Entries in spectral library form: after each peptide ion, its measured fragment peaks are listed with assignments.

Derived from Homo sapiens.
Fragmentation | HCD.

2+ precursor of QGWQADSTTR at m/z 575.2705
110.0723 12
120.0818 39
129.1031 69
130.0871 28
136.0765 27
147.1136 36
158.0930 6 a2
159.0923 64 imm W
159.1137 6
168.0777 27 b2-18
170.0607 8
175.1194 37 y1
185.0926 9
186.0883 9 b2
187.0878 26
196.9662 8
201.1260 8
204.1144 6
213.9933 10
227.1772 7
234.1469 7
234.4325 6
240.1365 9
243.1340 6
255.0198 7
256.0040 22
276.1699 7 y2
284.0103 53
315.1496 7
327.1430 8
348.2335 8
355.1404 14 b3-17
365.1836 11
367.1984 6
372.1678 29 b3
379.7259 6
407.2279 6
412.2199 34
413.2084 10
442.2480 48
455.9709 7
464.2491 50 y4
465.9639 12
484.1371 25
496.9968 11
507.9776 13
509.9940 35
525.2568 9
532.3271 7
553.0964 7
566.2623 95 prec-18^2+
567.2816 9
579.2761 52 y5
636.3523 27
650.3121 100 y6
651.3282 31
675.3702 7
704.3726 8
761.3465 32 y7-17
778.3691 44 y7
786.4352 74
964.4505 26 y8
1021.4656 14 y9
1174.8090 8
Assignment confidence: secure

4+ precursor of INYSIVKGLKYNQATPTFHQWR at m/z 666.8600
110.0721 16 imm H
120.0816 13 imm F
129.1029 43
136.0763 45 imm Y
141.1025 9
172.1167 12
173.1290 12 internal SI-28
175.1196 17 y1
183.1133 25 internal SI-18
183.1496 10
185.1659 7
200.1407 14 a2
201.1244 13 internal SI
211.1086 17 b2-17
217.1375 33
228.1353 44 b2
228.1716 9 internal VK
233.0931 7
243.1096 6 internal NQ
245.1328 15 y3^2+
246.1570 7
250.1191 18 internal NY-28
278.1147 15 internal NY
301.1297 7
313.6622 13 y4^2+
327.2036 7
346.1777 17 internal PTF
347.1376 17
361.1977 12 y2
443.1971 8
445.3147 7
460.2215 12 b4-18
486.2485 25 y7^2+
489.2581 25 y3
544.3835 7
626.3177 34 y4
633.8565 8
634.3536 8
647.8824 17
705.3916 11
744.5082 15
767.4762 8
773.3881 22 y5
778.9291 25
779.4121 7
809.7596 7
829.4510 57
839.4345 7
874.4295 11 y6
875.4677 7
876.4353 25
878.9866 57
923.9833 7
935.5245 8
953.4731 8 y7-18
971.4873 100 y7
988.0225 8 y16^2+
988.5492 8
1004.5614 9
1021.5993 11
1028.5178 10
1072.5405 27 y8
1134.6864 7
1143.5669 15 y9
Assignment confidence: secure

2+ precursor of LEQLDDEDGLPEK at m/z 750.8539
101.0712 42 imm Q
102.0553 12 imm E
110.0713 16
120.0809 25
126.0549 6
129.1020 30 y1-18
130.0863 21 y1-17
136.0755 62
138.0550 5
147.1128 43 y1
175.1188 34
183.1126 5
187.1438 100
197.1284 12
200.1383 8
201.1233 6
204.0855 6
215.1388 88 a2
223.1076 12
227.1015 5
228.1340 11
234.1234 5
240.1330 5
243.1331 28 b2
244.1653 5
248.1605 6
251.1017 14
251.1490 20
258.1077 13
258.1442 5 y2-18
276.1554 14 y2
287.1716 5
303.1776 21
328.2081 5
371.1914 26 b3
373.2075 81 y3
375.2072 15
401.1823 5
418.2092 24
543.3112 12 y5
545.3049 6
620.7866 18 y11-18^2+
636.3094 5
686.3525 12
690.3279 11
707.4005 14
721.3491 10
723.3593 5
732.3577 11
733.3756 23
787.3821 5 y7
833.9517 5
850.3875 11
902.4119 5 y8
1017.4297 31 y9
1036.4595 16
1094.4622 5
1123.4858 29
1124.4744 14
1130.5284 17 y10
1131.5081 5
1241.5444 10 y11-17
1258.5559 10
1286.5487 24
Assignment confidence: secure

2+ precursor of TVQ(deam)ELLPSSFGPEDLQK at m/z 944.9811
173.1284 11 a2
197.1286 2
201.1234 11 b2
215.1391 2 internal EL-28
229.1180 4 internal VQ(deam)
231.0978 2 internal Q(deam)E-28
241.0820 3 internal Q(deam)E-18
243.1340 4 internal EL
259.0925 12 internal Q(deam)E
296.1969 2
310.2115 2
312.1555 3 b3-18
326.1714 4
330.1661 8 b3
342.1293 4 internal PED
354.1662 5 internal Q(deam)EL-18
358.1604 5 internal VQ(deam)E
372.1766 17 internal Q(deam)EL
388.2543 3 y3
421.2443 3
425.2401 4
426.2247 2
431.2137 2 a4
437.2030 3
439.2561 3
441.1982 10 b4-18
443.2505 3
455.2134 7 internal PEDL
459.2083 22 b4
471.2442 3 internal VQ(deam)EL
473.2254 2
485.2614 2 internal Q(deam)ELL
503.2837 4 y4
520.3126 2
526.2886 3
527.2725 5
536.2712 3
538.3286 2
544.2974 6 a5
550.2902 3
554.2820 22 b5-18
568.2972 5
572.2936 16 b5
586.3062 2
602.7963 3 y11^2+
639.3710 2
640.3665 3
657.3834 2 a6
667.3674 10 b6-18
685.3780 5 b6
702.3033 2
729.3783 7 y6
786.3989 15 y7
817.3377 7
858.4484 2
930.4189 4
933.4675 6 y8
1020.5016 6 y9
1058.4818 3
1107.5286 5 y10
1186.5763 5 y11-18
1204.5844 100 y11
1317.6693 12 y12
1430.7491 2 y13
Assignment confidence: secure